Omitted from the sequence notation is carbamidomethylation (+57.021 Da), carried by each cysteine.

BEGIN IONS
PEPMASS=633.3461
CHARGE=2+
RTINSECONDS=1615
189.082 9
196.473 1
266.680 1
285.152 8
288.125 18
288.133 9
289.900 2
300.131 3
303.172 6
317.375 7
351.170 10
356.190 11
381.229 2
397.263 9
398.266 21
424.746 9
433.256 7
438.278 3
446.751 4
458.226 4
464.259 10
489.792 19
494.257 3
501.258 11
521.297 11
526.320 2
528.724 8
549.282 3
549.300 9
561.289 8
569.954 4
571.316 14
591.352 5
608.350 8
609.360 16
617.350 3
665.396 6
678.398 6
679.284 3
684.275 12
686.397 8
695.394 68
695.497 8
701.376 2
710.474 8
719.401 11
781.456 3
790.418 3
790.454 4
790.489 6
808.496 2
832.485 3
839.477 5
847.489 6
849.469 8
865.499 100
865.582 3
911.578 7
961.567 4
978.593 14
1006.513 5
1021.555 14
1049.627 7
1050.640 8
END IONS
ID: SEALGLSPNHLK
Confidence in the match: 99%
PTMs: none
Chemical formula: C55H92N16O18
Precursor error: +0.1 ppm
Share of listed intensity explained: 48%
Cleavage: one end was not made by the enzyme
Annotated peaks: 288.125 -> b3, 397.263 -> y3, 424.746 -> y8-NH3 2+, 433.256 -> y8 2+, 458.226 -> b5, 489.792 -> y9 2+, 571.316 -> b6, 608.350 -> y5, 695.394 -> y6, 790.454 -> y7-H2O, 847.489 -> y8-H2O, 865.499 -> y8, 961.567 -> y9-NH3, 978.593 -> y9, 1006.513 -> b10, 1049.627 -> y10

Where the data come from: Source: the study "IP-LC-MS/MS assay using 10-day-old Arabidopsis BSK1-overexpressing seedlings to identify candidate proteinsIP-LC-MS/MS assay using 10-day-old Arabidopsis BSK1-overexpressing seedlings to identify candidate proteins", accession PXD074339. Sample organism: Arabidopsis thaliana. Sample conditions: material: seedlings; time: 10 days; extract: anti-GFP immunoprecipitation. The proteins underwent trypsin digestion. Instrument: timsTOF Pro; fragmentation: CID.